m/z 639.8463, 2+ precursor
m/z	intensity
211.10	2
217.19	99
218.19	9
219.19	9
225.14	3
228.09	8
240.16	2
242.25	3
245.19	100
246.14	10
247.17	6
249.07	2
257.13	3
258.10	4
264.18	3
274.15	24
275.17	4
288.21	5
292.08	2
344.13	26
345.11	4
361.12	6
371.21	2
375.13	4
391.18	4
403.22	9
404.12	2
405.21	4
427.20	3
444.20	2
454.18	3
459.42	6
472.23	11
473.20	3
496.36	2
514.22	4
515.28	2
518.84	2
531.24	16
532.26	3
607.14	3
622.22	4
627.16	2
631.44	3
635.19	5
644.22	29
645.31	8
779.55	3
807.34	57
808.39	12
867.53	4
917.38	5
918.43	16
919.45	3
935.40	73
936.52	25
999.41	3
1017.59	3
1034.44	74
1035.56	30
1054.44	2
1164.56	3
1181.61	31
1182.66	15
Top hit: PFVQYLQEVR
Confidence in the match: confident, 99%
Precursor mass error: +1.0 ppm; Matched intensity: 85%; Cleavages seen: 8 of 9; Neutral mass: 1277.678 Da; Stretches of unproven order: V9-R10
Marked peaks: {"a2": 217.19, "b2-NH3": 228.09, "b2": 245.19, "y2-NH3": 257.13, "y2": 274.15, "b3": 344.13, "y3": 403.22, "y3 iso1": 404.12, "a4": 444.20, "b4-H2O": 454.18, "b4": 472.23, "b4 iso1": 473.20, "y4-NH3": 514.22, "y4": 531.24, "y4 iso1": 532.26, "b5": 635.19, "y5": 644.22, "y5 iso1": 645.31, "y6": 807.34, "y6 iso1": 808.39, "y7-H2O": 917.38, "y7-NH3": 918.43, "y7-NH3 iso1": 919.45, "y7": 935.40, "y7 iso1": 936.52, "y8-NH3": 1017.59, "y8": 1034.44, "y8 iso1": 1035.56, "y9-NH3": 1164.56, "y9": 1181.61, "y9 iso1": 1182.66}

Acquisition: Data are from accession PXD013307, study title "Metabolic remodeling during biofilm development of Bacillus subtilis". The sample was obtained from Bacillus subtilis subsp. subtilis NCIB 3610 = ATCC 6051 = DSM 10. enzyme=trypsin. Method used for fragmentation: HCD. Low-resolution MS/MS; allow 0.5 m/z on fragment masses.